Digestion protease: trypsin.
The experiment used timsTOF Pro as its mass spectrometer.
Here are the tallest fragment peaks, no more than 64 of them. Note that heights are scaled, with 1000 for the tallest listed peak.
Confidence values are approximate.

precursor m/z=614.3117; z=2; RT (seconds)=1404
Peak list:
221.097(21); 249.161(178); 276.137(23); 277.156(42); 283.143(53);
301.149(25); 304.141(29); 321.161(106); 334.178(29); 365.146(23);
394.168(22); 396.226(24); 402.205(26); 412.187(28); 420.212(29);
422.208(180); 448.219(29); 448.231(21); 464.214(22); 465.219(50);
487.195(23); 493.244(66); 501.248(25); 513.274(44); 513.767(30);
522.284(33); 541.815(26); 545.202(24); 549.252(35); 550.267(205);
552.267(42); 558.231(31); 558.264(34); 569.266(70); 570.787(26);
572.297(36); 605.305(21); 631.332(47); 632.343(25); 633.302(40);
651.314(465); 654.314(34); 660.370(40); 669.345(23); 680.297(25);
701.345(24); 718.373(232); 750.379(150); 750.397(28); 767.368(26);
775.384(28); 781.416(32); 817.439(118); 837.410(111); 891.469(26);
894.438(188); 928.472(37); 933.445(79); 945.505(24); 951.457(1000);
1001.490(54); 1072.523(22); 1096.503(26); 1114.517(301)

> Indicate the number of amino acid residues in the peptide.
It has 12 residues.

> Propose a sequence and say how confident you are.
IYGGSVTGATC(pam)K, probability 99%

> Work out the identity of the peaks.
951.457: y10 | 651.314: y6 | 1114.517: y11 | 550.267: y5 | 894.438: y9 | 422.208: y3 | 249.161: a2 | 750.379: y7 | 837.410: y8 | 321.161: y2 | 933.445: y10-H2O | 493.244: y4 | 277.156: b2 | 633.302: y6-H2O | 549.252: y11-NH3(2+) | 334.178: b3 | 1096.503: y11-H2O | 301.149: internal GGSV | 365.146: internal YGGS | 605.305: parent-H2O(2+)

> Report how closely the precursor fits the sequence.
The deviation from the calculated m/z of 614.3055 is +10.0 ppm.

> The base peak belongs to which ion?
Ion y10 is the peak at m/z 951.457: the last 10 residues (GGSVTGATCK), charge 1+.

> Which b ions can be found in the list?
b2 and b3.